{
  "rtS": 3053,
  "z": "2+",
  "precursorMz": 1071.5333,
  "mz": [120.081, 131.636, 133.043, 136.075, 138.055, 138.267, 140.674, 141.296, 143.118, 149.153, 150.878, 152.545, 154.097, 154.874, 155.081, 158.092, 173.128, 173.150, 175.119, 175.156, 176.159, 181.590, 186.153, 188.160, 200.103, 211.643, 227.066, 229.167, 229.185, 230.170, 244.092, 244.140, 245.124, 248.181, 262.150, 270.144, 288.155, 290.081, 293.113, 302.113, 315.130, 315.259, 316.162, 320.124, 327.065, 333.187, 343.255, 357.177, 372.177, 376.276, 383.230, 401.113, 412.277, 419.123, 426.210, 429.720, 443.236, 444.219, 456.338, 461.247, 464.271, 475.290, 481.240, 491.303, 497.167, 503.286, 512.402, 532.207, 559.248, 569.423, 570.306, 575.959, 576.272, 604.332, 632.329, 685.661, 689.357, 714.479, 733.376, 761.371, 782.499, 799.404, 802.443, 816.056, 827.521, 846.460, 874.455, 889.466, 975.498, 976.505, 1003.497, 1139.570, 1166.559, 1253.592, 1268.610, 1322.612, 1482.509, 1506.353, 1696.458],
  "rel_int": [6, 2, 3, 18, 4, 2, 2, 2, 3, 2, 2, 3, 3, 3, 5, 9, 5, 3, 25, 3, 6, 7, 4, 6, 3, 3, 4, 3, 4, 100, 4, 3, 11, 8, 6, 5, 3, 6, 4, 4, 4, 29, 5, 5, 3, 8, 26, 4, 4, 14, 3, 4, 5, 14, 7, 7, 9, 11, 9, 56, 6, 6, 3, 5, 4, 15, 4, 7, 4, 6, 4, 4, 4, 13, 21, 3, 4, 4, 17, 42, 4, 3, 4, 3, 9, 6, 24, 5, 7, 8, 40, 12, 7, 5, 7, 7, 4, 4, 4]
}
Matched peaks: 175.12 -> y1 | 262.15 -> y2 | 333.19 -> y3 | 461.25 -> y4 | 576.27 -> y5 | 689.36 -> y6 | 802.44 -> y7 | 889.47 -> y8 | 976.51 -> y9 | 1139.57 -> y10 | 1268.61 -> y11 | 343.26 -> b1 | 503.29 -> b2 | 632.33 -> b3 | 761.37 -> b4 | 874.46 -> b5 | 1003.50 -> b6 | 1166.56 -> b7 | 1253.59 -> b8 | 158.09 -> y1-NH3 | 244.14 -> y2-H2O | 245.12 -> y2-NH3 | 316.16 -> y3-NH3 | 443.24 -> y4-H2O | 444.22 -> y4-NH3 | 559.25 -> y5-NH3 | 1322.61 -> b9-H2O | 315.26 -> a1 | 475.29 -> a2 | 604.33 -> a3 | 733.38 -> a4 | 846.46 -> a5 | 975.50 -> a6 | 200.10 -> internal-QA | 244.09 -> internal-DQ | 270.14 -> internal-SSL-H2O | 288.16 -> internal-SSL | 290.08 -> internal-C(cam)E | 293.11 -> internal-EY | 315.13 -> internal-DQA | 357.18 -> internal-LDQ | 372.18 -> internal-EEL | 401.11 -> internal-C(cam)EE-H2O | 419.12 -> internal-C(cam)EE | 532.21 -> internal-C(cam)EEL | 133.04 -> imm(C(cam)) | 136.08 -> imm(Y) | 230.17 -> intact tag
Assignment: (tmt)-LC(cam)EELEYSSLLDQASR - 99%
Error: +0.3 ppm
Matched intensity: 74%
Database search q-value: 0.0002
Source protein: Oxysterol-binding protein (Osbpl7, A0ABK0L2K0)
Taxon: Rattus norvegicus
Order taken from the database: none

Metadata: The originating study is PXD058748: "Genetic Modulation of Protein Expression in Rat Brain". Organism: Rattus norvegicus. The digestion used trypsin. Data were collected with HCD fragmentation on Orbitrap Fusion.